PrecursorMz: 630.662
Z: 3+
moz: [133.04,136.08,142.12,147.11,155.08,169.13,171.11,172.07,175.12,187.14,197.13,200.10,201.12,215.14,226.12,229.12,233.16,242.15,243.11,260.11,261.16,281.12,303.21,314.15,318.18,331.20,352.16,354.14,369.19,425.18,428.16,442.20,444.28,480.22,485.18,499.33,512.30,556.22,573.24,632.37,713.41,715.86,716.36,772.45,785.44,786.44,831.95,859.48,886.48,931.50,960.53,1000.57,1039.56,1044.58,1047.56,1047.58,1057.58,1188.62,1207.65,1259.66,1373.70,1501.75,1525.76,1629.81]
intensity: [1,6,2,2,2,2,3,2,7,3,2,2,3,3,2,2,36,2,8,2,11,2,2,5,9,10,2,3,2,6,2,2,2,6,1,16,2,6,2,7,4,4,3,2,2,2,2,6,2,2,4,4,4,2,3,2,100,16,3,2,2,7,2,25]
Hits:
#1 FLGAAGNAMPTSC(+57.02)IPVKR, 99%
Mods: carbamidomethylation on C13; Molecular formula: C82H136N24O23S2; Explained intensity: 71%; Cleavages seen: 14 of 17; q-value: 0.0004; Protein: UMOD/GP2/OIT3-like D8C domain-containing protein (NEMVEDRAFT_v1g239786, A7RPI5); Taxon: Nematostella vectensis; Observed mass: 1888.964 Da; Residues the ladder does not order: F1-L2, C13-I14, P15-V16
Ions assigned:
  133.04 immonium C(cam)
  169.13 internal PV-CO
  171.11 internal LG
  172.07 internal GN
  175.12 y1
  197.13 internal PV
  200.10 internal GAA
  233.16 a2
  242.15 internal LGA
  243.11 internal AGN
  261.16 b2
  303.21 y2
  314.15 internal AAGN
  318.18 b3
  499.33 y4
  715.86 y13++
  772.45 y6
  859.48 y7
  960.53 y8
  1039.56 y9-H2O
  1057.58 y9
  1188.62 y10
  1259.66 y11
  1373.70 y12
  1501.75 y14
  1629.81 y16

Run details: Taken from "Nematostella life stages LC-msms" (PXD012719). Sample: Nematostella vectensis. Digest: trypsin. Spectrometer: Q Exactive. These are deconvoluted peaks, so an ion of higher charge, the precursor included, can appear at its 1+ m/z.